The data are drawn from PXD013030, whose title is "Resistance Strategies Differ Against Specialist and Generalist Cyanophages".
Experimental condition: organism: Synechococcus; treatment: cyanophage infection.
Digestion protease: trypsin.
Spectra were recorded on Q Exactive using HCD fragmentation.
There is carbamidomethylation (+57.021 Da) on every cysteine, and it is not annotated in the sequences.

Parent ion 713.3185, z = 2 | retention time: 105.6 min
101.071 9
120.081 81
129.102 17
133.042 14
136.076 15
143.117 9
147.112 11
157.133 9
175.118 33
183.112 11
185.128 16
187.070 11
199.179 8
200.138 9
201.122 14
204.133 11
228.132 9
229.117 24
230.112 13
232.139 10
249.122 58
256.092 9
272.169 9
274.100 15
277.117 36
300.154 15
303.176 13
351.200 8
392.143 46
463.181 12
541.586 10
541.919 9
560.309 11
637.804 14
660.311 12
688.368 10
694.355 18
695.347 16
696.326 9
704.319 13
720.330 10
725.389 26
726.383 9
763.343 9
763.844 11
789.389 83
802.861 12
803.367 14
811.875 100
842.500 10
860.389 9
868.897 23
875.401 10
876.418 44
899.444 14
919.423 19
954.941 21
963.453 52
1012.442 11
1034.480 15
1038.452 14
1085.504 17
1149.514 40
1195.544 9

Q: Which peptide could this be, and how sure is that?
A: FEDASSPLM[+15.9949]EQR
Probability: 0.99
Close rivals: none in contention

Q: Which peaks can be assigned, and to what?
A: 101.07 (imm Q) | 120.08 (imm F) | 175.12 (y1) | 187.07 (int. DA) | 249.12 (a2) | 256.09 (int. DAS-H2O) | 274.10 (int. DAS) | 277.12 (b2) | 303.18 (y2) | 392.14 (b3) | 463.18 (b4) | 725.39 (y6-CH4SO) | 789.39 (y6) | 876.42 (y7) | 963.45 (y8) | 1034.48 (y9) | 1149.51 (y10)

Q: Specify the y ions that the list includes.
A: y1, y2, y6, y7, y8, y9 and y10.

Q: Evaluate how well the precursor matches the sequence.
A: The error is -1.2 ppm relative to the theoretical m/z of 713.3194.

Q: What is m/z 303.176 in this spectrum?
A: That peak, m/z 303.176, is y2: the last 2 residues (QR), charge 1+.

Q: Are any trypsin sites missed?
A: No missed sites.